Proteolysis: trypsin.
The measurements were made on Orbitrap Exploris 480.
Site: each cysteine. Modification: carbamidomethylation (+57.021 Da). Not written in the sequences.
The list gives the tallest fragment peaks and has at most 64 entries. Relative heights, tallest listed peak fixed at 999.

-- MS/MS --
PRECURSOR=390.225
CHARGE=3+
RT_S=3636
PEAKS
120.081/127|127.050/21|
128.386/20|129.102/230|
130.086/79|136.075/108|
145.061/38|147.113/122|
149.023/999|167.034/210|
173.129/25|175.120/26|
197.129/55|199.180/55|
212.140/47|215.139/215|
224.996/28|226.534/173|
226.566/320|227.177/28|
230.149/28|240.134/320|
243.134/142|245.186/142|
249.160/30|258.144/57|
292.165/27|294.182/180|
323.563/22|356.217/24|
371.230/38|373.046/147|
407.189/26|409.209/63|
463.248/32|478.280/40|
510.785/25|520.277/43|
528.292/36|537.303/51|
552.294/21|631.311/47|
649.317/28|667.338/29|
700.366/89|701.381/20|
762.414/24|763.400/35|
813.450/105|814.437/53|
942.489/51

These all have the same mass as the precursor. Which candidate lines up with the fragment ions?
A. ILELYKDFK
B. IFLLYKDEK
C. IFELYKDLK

The answer is A, ILELYKDFK.

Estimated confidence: firm
Assignments: 129.10 is y1-H2O, 294.18 is y2, 120.08 is immonium F, 147.11 is y1, 136.08 is immonium Y, 813.45 is y6, 700.37 is y5, 130.09 is y1-NH3, 409.21 is y3, 199.18 is a2, 537.30 is y4, 942.49 is y7, 520.28 is y4-NH3, 528.29 is y8++, 227.18 is b2, 407.19 is YKD internal, 356.22 is b3